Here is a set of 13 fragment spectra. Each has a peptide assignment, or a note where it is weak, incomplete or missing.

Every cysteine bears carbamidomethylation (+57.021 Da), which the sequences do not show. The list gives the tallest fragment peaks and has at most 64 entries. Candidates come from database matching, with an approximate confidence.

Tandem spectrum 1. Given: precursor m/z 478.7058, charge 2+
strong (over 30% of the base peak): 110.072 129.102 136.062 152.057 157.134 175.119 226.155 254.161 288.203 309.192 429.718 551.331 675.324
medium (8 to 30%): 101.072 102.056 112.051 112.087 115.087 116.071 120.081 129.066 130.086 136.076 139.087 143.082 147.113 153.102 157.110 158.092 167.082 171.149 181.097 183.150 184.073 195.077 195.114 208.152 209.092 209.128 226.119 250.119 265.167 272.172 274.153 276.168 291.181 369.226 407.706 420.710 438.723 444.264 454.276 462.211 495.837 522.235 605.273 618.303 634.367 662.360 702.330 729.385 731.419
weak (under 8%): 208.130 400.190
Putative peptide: RPT[Phospho]MSER (confidence 95%)
From protein: Uncharacterized protein (NCU04049, Q7RZG7)
Explained peaks:
y1	175.119
y4	522.235
b2	254.161
y1-18	157.110
y1-17	158.092
y5-98	605.273
y6-98	702.330
precursor-98^2+	429.718
imm E	102.056
imm R-17	112.087

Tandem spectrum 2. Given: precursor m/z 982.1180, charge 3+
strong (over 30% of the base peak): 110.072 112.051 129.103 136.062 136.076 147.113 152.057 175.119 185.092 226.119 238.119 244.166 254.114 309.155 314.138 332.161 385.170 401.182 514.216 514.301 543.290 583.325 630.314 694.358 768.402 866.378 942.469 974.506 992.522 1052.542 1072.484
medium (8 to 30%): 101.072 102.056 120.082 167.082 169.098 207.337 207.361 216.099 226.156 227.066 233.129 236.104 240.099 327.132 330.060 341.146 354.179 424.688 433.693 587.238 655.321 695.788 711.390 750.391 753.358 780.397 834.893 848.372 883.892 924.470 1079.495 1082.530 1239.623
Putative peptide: KPLAQQQETSQSPSSVAGGVPLS[Phospho]GT[Phospho]SSR (confidence 25%) or KPLAQQQETSQSPSSVAGGVPLS[Phospho]GTSS[Phospho]R (confidence 15%) or KPLAQQQETSQSPSSVAGGVPLS[Phospho]GTS[Phospho]SR (confidence 15%) or anything else (confidence 45%)
Localization is not certain.
Explained peaks (best match):
y1	175.119
b2	226.156
b11	1239.623
y3-17	332.161
y7-98^2+	385.170
y8-98	866.378
y8-98^2+	433.693
y11-98	1079.495
b12-17^2+	655.321
imm Q	101.072
imm E	102.056

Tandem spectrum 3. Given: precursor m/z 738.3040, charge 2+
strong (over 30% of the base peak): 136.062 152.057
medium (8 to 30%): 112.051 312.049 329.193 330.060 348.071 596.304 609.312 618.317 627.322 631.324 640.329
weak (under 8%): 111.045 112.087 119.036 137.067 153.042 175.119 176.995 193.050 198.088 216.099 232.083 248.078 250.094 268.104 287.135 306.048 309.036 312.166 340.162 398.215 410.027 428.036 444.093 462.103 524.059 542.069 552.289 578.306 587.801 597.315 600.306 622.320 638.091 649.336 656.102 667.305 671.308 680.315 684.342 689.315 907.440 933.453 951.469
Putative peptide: GSAAATS[Phospho]RPTS[Phospho]PGR (confidence 45%) or GSAAAT[Phospho]SRPTS[Phospho]PGR (confidence 35%) or anything else (confidence 20%)
Localization is not certain.
Explained peaks (best match):
y1	175.119
y3	329.193
b3	216.099
b4	287.135
y3-17	312.166
y4-98	398.215
y6-98	596.304
b3-18	198.088
b5-18	340.162
b8-98	684.342
precursor-98^2+	689.315
imm R-17	112.087

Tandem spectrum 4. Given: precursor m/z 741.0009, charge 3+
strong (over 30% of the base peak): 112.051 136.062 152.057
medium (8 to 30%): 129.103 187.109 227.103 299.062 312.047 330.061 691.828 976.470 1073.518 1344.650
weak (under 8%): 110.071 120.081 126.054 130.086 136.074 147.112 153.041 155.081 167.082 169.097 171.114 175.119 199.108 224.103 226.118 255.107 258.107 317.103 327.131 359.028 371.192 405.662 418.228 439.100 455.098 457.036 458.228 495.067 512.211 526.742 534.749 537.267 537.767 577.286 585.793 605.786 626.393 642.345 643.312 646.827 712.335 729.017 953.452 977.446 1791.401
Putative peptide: S[Phospho]RPGSSSAPSGPPPSSGASAASNK (confidence 30%) or SRPGSSS[Phospho]APSGPPPSSGASAASNK (confidence 30%) or SRPGSS[Phospho]SAPSGPPPSSGASAASNK (confidence 15%) or SRPGS[Phospho]SSAPSGPPPSSGASAASNK (confidence 15%) or anything else (confidence 10%)
Localization is not certain.
From protein: Uncharacterized protein (NCU09007, Q7S2W3)
Explained peaks (best match):
y1	147.112
y6	577.286
y11	976.470
y12	1073.518
y12^2+	537.267
y13^2+	585.793
b8^2+	405.662
y1-18	129.103
y1-17	130.086
y14-17^2+	605.786
b8-98	712.335
b11-98	953.452
y12^2+ isotope	537.767

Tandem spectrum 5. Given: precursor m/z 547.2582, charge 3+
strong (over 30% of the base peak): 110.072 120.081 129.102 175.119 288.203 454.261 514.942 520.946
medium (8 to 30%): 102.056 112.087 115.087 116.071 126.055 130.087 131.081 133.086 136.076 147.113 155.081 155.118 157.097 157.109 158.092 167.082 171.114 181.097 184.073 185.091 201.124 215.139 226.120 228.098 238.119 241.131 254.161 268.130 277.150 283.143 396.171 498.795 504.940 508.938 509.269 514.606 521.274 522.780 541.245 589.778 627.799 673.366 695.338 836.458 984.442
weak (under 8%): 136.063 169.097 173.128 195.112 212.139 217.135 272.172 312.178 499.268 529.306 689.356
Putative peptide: RRGS[Phospho]NASAASAGADIR (confidence 70%) or RRGSNAS[Phospho]AASAGADIR (confidence 20%)
Localization is not certain.
From protein: DUF625 domain-containing protein (NCU06389, V5INY8)
Explained peaks (best match):
y1	175.119
y2	288.203
y7	689.356
b2^2+	157.109
y1-17	158.092
b5-98^2+	277.150
b7-18^2+	396.171
b14-98^2+	627.799
precursor-98^3+	514.606
imm R-17	112.087

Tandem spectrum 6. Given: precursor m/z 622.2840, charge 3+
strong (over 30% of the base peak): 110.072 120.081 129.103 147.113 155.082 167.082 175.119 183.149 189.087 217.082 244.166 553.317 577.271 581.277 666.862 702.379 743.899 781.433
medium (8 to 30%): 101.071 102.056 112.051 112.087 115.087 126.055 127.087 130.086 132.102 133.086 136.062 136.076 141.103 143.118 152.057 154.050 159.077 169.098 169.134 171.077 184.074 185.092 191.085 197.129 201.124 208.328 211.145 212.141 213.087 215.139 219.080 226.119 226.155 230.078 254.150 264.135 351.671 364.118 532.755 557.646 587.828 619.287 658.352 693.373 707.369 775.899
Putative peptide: SEM[Oxidation]ASAS[Phospho]PARPALSHTR (confidence 90%)
From protein: DUF4045 domain-containing protein (NCU00219, Q7RXK8)
Explained peaks:
y1	175.119
y7	781.433
y10^2+	553.317
b2	217.082
b3	364.118
y11-98^2+	587.828
y13-98^2+	666.862
y14-98^2+	702.379
y15-98^2+	775.899
a2	189.087
imm E	102.056
imm H	110.072
imm R-17	112.087

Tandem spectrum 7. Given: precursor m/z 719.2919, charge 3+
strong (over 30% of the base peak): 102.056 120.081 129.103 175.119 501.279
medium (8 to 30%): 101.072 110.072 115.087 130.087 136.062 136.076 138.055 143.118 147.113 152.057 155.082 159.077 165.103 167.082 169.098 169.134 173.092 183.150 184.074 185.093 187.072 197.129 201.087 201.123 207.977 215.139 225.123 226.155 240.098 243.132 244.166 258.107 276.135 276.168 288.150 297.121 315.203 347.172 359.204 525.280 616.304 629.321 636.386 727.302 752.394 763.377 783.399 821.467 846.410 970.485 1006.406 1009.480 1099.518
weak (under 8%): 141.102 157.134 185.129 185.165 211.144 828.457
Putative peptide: RMS[Phospho]FNTGDDAAM[Oxidation]FDPSAAR (confidence 50%) or RMSFNT[Phospho]GDDAAM[Oxidation]FDPSAAR (confidence 40%)
Localization is not certain.
From protein: Rho guanyl nucleotide exchange factor (rgf3, V5IQ08)
Explained peaks (best match):
y1	175.119
y5	501.279
y6	616.304
y7	763.377
b2	288.150
y8-64	846.410
b9-98	1006.406
internal DAA	258.107
imm F	120.081

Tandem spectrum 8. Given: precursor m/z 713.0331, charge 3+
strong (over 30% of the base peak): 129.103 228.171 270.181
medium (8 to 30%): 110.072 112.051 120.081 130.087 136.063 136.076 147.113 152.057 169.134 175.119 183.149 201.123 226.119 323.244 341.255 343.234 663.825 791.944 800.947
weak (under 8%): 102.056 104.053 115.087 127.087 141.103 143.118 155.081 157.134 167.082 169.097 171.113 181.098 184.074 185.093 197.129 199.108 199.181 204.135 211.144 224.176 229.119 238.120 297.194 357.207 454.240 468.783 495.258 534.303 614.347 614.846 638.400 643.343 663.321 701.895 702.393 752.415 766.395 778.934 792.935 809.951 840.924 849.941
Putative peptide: VKIPTGPAATSRPVS[Phospho]T[Phospho]APVK (confidence 20%) or VKIPTGPAATS[Phospho]RPVS[Phospho]TAPVK (confidence 15%) or VKIPTGPAATS[Phospho]RPVST[Phospho]APVK (confidence 10%) or VKIPTGPAAT[Phospho]SRPVS[Phospho]TAPVK (confidence 10%) or anything else (confidence 45%)
Localization is not certain.
Explained peaks (best match):
y1	147.113
y3	343.234
b2	228.171
b3	341.255
b5^2+	270.181
b10^2+	468.783
y1-18	129.103
y1-17	130.087
y17-98^2+	849.941
b2-17	211.144
b3-18	323.244
internal GPA	226.119
internal PTGPAA	495.258

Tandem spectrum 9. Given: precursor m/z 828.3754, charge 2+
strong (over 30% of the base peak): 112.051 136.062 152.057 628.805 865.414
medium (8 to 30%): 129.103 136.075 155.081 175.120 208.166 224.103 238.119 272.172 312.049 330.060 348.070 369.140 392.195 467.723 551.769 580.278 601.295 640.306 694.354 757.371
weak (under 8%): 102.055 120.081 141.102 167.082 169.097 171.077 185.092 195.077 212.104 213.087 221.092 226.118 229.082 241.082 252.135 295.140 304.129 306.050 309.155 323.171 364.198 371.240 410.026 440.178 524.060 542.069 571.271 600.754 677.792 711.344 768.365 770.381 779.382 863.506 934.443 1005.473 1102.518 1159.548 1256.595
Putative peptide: ISTPGPAS[Phospho]PGASYSAGR (confidence 99%)
From protein: S-adenosyl-L-methionine-dependent methyltransferase (NCU07815, Q7SBE9)
Explained peaks:
y1	175.120
y6	640.306
y7	711.344
y8	768.365
y9	865.414
y12^2+	600.754
y14^2+	677.792
y10-98	934.443
y10-98^2+	467.723
y11-98	1005.473
y12-98	1102.518
y12-98^2+	551.769
y13-98	1159.548
y13-98^2+	580.278
y14-98	1256.595
y14-98^2+	628.805
precursor-98^2+	779.382
internal GPA	226.118
internal PGP	252.135
internal PGPA	323.171
imm Y	136.075

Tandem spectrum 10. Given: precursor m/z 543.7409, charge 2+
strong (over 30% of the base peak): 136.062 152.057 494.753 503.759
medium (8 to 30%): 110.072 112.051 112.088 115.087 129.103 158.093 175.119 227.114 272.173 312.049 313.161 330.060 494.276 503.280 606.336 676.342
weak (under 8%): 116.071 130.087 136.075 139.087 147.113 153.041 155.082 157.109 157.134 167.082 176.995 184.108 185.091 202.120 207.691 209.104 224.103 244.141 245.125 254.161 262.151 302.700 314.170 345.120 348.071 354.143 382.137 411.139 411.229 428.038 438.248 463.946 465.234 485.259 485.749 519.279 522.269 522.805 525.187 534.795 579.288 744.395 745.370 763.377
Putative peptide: SRS[Phospho]PGPYSR (confidence 99%)
From protein: FCP1 homology domain-containing protein (NCU03825, Q7S7R8)
Explained peaks:
y1	175.119
y2	262.151
y4	522.269
y5	579.288
y6	676.342
b2	244.141
b3	411.139
y1-18	157.109
y1-17	158.093
y2-17	245.125
y7-98	745.370
b2-17	227.114
b3-98	313.161
precursor-98^2+	494.753
imm R-17	112.088
imm Y	136.075

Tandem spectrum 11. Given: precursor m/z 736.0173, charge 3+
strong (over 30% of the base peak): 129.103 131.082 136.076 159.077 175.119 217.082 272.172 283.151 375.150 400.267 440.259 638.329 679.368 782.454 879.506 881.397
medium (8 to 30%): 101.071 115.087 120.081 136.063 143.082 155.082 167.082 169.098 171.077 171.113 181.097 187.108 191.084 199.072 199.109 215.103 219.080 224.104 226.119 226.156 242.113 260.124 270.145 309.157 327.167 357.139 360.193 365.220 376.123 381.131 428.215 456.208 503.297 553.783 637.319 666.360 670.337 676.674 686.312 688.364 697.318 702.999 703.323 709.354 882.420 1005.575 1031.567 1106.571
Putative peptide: SATDVSTAPTQTS[Phospho]PPGLDKPR (confidence 55%) or SATDVSTAPTQT[Phospho]SPPGLDKPR (confidence 15%) or SATDVSTAPT[Phospho]QTSPPGLDKPR (confidence 10%) or anything else (confidence 20%)
Localization is not certain.
From protein: RRM domain-containing protein (NCU07883, Q7SB10)
Explained peaks (best match):
y1	175.119
y2	272.172
y3	400.267
y7	782.454
y8	879.506
y8^2+	440.259
b2	159.077
b3	260.124
b4	375.150
y13-98^2+	688.364
b3-18	242.113
b4-18	357.139
b5-18	456.208
a2	131.082
internal TAP	270.145
internal PTQ-18	309.157
internal PTQ	327.167
internal PPGL	365.220
internal PTQT	428.215
imm Q	101.071

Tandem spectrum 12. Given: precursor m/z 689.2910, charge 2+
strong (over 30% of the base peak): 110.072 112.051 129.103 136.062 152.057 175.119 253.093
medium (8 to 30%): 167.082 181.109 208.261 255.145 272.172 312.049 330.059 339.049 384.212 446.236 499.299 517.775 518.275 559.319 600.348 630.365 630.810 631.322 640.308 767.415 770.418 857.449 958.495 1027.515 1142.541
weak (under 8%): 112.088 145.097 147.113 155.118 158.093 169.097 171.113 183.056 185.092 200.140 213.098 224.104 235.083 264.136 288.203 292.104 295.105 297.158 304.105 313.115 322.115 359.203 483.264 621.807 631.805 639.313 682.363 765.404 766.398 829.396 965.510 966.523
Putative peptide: HDS[Phospho]TSPGAELQR (confidence 95%)
From protein: Rho1 (rho-4, V5IP74)
Explained peaks:
y1	175.119
y7	770.418
y8	857.449
y9	958.495
b2	253.093
y1-17	158.093
y10-98	1027.515
y11-98	1142.541
b2-18	235.083
b3-98	322.115
precursor-98^2+	640.308
imm H	110.072
imm R-17	112.088

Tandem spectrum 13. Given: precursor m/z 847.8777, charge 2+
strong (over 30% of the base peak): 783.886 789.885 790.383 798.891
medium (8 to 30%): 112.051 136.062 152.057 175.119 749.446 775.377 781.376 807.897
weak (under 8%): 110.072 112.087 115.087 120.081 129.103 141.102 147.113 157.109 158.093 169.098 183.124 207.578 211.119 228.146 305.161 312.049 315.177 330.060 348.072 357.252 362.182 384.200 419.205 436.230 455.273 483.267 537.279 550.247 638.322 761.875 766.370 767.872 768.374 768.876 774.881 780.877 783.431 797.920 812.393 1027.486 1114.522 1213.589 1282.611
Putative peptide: RASS[Phospho]VSSQSSTTGGFR (confidence 90%) or RAS[Phospho]SVSSQSSTTGGFR (confidence 10%)
Localization is not certain.
From protein: Uncharacterized protein (NCU02080, Q7SEY4)
Explained peaks (best match):
y1	175.119
y4	436.230
y5	537.279
y6	638.322
y8	812.393
y10	1027.486
y11	1114.522
y12	1213.589
b2	228.146
b3	315.177
y1-18	157.109
y1-17	158.093
y2-17	305.161
y3-17	362.182
y4-17	419.205
y13-98	1282.611
b2-17	211.119
b4-98	384.200
b5-98	483.267
precursor-98^2+	798.891
imm R-17	112.087
imm F	120.081

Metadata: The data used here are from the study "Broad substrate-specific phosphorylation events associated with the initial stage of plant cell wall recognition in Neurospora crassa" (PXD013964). Material from Neurospora crassa was analysed. The peptides result from digestion with trypsin. The measurements were made on Q Exactive.